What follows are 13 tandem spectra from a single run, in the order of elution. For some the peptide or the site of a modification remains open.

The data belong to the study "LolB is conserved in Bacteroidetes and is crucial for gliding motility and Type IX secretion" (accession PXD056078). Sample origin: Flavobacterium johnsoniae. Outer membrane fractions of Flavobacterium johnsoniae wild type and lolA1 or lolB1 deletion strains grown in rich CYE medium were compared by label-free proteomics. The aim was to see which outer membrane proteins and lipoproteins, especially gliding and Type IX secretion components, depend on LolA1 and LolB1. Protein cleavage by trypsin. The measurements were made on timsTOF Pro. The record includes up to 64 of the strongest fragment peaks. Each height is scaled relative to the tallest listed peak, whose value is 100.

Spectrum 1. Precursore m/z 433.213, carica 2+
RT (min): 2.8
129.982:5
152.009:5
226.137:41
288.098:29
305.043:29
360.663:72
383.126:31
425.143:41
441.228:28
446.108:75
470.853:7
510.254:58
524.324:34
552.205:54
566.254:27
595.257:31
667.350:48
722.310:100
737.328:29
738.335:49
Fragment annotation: -
Assignment: unidentified

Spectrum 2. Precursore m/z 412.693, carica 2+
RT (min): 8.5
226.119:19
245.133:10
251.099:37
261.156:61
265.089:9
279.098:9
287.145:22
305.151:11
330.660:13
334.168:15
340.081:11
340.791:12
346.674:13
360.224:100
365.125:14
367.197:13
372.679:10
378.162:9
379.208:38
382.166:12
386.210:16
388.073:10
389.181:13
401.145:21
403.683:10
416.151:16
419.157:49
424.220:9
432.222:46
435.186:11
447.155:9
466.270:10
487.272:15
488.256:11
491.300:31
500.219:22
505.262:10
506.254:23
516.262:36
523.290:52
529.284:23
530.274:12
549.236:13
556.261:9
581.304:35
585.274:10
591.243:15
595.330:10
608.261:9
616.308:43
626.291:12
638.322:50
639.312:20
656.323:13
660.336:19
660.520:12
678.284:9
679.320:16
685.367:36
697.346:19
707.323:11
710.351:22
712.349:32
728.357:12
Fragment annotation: 261.156 [y2 +NK], 360.224 [y3 +V], 523.290 [y4 +Y], 638.322 [y5 +D], 678.284 [b6], 506.254 [y4-NH3], 447.155 [b4-H2O], 403.683 [precursor-H2O++], 435.186 [internal GDYV]
Assignment: EGDYVNK
Reliability: moderate

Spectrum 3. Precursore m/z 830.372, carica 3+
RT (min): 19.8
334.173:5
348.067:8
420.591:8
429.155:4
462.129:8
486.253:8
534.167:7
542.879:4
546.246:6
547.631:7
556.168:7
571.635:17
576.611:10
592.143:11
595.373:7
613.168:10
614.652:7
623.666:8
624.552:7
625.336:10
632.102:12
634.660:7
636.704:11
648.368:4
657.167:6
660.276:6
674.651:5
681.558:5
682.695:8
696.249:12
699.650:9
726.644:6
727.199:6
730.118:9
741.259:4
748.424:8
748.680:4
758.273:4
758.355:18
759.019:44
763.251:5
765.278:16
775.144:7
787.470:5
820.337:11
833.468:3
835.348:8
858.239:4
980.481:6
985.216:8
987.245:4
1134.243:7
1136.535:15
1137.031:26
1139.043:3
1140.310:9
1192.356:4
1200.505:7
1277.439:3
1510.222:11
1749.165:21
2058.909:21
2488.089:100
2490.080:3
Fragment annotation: -
Assignment: no reliable match

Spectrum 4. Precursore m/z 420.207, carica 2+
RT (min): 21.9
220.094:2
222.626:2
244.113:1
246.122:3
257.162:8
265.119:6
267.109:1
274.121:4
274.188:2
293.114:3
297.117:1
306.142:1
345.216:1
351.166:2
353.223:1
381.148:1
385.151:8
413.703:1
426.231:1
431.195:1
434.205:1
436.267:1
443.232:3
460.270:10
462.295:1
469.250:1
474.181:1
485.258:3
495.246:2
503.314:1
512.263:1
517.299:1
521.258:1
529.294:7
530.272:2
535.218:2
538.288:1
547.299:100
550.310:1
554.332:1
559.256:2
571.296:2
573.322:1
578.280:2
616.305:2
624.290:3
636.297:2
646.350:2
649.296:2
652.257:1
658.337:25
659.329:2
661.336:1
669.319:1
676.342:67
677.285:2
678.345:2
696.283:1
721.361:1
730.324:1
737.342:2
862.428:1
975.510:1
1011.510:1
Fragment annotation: -
Assignment: none found

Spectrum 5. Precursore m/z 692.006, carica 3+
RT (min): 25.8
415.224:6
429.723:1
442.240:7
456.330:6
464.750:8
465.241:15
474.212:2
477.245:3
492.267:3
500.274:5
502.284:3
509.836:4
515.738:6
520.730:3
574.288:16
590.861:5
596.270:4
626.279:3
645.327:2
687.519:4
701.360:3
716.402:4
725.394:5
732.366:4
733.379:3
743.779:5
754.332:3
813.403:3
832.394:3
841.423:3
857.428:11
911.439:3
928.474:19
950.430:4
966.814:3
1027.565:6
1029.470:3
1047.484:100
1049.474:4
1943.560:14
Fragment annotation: -
Assignment: unassigned
Some peaks fit a peptide that may have been co-isolated: ITKDDAVNAVPSMGTPTGGSR [z=3] - 477.245 [y5], 732.366 [y8], 928.474 [b9], 950.430 [y10], 1047.484 [y11]

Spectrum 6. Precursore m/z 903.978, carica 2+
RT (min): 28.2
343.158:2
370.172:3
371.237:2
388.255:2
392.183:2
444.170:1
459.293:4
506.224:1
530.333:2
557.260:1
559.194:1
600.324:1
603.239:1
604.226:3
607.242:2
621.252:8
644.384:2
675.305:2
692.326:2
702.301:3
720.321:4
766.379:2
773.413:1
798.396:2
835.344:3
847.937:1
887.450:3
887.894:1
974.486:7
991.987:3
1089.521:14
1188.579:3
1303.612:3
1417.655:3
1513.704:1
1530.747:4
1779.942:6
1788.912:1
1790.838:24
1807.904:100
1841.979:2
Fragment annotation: -
Assignment: no confident match

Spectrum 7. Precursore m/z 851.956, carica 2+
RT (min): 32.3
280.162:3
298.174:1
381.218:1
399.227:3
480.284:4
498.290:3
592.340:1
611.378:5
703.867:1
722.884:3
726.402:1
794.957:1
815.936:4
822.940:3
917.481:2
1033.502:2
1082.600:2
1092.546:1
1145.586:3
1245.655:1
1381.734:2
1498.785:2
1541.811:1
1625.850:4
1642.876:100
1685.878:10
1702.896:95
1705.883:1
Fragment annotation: -
Assignment: none found

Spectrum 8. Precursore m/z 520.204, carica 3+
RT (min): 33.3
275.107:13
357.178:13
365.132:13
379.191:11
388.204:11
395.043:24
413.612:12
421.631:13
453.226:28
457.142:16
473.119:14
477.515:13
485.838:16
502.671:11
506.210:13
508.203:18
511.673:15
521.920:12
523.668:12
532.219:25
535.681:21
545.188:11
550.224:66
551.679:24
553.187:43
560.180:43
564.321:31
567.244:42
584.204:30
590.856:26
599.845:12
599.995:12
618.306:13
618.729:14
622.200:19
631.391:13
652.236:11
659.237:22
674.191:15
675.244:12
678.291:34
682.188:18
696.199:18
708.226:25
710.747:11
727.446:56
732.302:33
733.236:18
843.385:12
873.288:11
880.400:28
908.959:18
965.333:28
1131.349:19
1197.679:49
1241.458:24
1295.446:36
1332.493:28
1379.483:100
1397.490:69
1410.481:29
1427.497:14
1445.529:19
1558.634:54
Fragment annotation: -
Assignment: no peptide assigned

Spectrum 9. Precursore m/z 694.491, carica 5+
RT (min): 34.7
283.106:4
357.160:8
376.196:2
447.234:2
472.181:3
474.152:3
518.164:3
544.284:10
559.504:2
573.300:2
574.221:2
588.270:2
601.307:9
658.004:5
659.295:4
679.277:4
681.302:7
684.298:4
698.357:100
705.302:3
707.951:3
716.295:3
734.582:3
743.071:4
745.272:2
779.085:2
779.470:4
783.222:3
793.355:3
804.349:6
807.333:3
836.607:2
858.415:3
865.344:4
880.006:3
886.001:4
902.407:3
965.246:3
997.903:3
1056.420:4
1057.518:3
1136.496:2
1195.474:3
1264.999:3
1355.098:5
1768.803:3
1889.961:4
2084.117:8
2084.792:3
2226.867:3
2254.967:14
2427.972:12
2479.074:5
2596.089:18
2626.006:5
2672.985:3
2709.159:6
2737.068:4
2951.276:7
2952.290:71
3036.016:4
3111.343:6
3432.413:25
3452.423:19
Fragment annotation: -
Assignment: none found

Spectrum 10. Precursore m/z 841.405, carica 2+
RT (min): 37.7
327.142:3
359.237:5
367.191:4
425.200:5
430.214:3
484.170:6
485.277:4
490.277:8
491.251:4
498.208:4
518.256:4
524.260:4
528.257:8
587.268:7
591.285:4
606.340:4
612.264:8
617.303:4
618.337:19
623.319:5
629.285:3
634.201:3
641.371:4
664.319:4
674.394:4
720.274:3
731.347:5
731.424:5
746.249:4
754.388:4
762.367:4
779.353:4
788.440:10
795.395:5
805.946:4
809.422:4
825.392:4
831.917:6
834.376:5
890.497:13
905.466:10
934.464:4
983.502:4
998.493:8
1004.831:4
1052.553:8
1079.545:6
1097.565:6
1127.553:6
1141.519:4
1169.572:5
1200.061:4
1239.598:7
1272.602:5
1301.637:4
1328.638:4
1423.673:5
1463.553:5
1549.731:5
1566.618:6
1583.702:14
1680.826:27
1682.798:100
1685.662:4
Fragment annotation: -
Assignment: unidentified
Some peaks fit a peptide that may have been co-isolated: INNTGEYTGIGAMIAR [z=2] - 359.237 [y3], 490.277 [y4], 618.337 [y6], 629.285 [b6], 731.424 [y7], 788.440 [y8], 1052.553 [y10]

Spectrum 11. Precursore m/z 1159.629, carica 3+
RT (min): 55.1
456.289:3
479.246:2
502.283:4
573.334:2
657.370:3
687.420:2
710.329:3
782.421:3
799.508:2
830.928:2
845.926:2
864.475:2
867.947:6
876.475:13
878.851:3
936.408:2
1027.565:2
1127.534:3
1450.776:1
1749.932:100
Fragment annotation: -
Assignment: no peptide assigned

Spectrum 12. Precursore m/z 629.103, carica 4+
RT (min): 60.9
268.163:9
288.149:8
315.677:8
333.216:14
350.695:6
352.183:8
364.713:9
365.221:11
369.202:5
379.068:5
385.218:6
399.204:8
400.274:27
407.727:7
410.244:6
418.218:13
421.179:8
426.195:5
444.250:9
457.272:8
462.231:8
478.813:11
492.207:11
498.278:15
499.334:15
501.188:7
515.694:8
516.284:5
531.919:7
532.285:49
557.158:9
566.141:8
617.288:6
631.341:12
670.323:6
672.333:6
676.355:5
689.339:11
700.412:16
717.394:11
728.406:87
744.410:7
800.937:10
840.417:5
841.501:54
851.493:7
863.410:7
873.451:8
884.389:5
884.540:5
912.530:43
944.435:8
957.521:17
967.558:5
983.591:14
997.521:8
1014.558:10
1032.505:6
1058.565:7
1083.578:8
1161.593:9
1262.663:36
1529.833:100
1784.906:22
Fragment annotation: -
Assignment: unidentified
Some peaks fit a peptide that may have been co-isolated: RLDFPVLAAPAVTFGDITEVPKR [z=4] - 385.218 [b3], 499.334 [y4], 532.285 [b4], 728.406 [b6], 912.530 [b8], 1014.558 [y9], 1529.833 [y14]

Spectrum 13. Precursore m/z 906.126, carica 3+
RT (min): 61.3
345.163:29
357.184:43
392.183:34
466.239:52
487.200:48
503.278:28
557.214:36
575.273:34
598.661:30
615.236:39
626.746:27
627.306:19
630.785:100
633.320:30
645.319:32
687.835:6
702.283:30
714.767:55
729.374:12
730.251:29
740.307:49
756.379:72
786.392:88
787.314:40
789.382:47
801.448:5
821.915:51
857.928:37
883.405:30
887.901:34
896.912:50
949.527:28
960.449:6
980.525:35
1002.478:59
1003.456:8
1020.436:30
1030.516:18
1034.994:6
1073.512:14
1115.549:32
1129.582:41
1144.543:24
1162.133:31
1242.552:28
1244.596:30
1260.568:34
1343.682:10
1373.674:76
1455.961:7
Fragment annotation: -
Assignment: no confident match